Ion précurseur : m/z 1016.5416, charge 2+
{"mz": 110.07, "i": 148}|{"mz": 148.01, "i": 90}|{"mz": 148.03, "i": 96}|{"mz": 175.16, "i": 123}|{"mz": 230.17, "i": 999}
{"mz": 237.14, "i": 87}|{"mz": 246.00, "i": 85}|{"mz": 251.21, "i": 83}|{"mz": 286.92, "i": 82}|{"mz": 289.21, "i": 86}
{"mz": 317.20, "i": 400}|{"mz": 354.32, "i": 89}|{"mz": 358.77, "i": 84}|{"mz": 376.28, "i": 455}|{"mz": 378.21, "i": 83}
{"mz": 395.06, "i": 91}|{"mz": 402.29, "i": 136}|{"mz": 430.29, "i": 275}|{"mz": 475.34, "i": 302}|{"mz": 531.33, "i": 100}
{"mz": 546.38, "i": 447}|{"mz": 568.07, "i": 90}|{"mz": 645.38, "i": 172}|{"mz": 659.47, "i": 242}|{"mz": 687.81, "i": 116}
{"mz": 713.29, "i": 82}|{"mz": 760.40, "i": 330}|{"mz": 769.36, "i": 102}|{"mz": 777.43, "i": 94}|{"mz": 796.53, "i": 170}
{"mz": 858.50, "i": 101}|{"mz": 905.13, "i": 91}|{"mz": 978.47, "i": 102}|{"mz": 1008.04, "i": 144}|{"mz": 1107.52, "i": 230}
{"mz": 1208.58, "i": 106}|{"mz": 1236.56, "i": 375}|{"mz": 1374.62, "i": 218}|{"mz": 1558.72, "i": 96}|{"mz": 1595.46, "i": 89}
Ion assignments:
immonium H	110.07
intact tag	230.17
a1	289.21
b1	317.20
y1	376.28
a2	402.29
b2	430.29
y2	475.34
b3	531.33
y3	546.38
b4	645.38
y4	659.47
b5	760.40
y5	796.53
b6	978.47
b7	1107.52
b8	1236.56
Putative IDs:
#1 [TMT6plex]-SLTNDW[Dioxidation]EEHLAVK[TMT6plex] (strong, 90%)
Modified residues: a TMT 6/10/11-plex tag on the N-terminus, dioxidation on W6 and a TMT 6/10/11-plex tag on K13; Theoretical neutral mass: 2031.0679 Da; Error: +0.4 ppm; Matched intensity: 68%; Precursor neutral mass: 2031.069 Da; Order not fixed by the main ion series: none

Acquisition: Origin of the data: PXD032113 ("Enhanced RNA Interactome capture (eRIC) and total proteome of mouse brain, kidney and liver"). The biological source of the sample is Mus musculus. Recorded for this sample: strain: C57BL/6J; genotype: wild type. Proteolysis was carried out with trypsin. Note that the instrument was Orbitrap Fusion Lumos.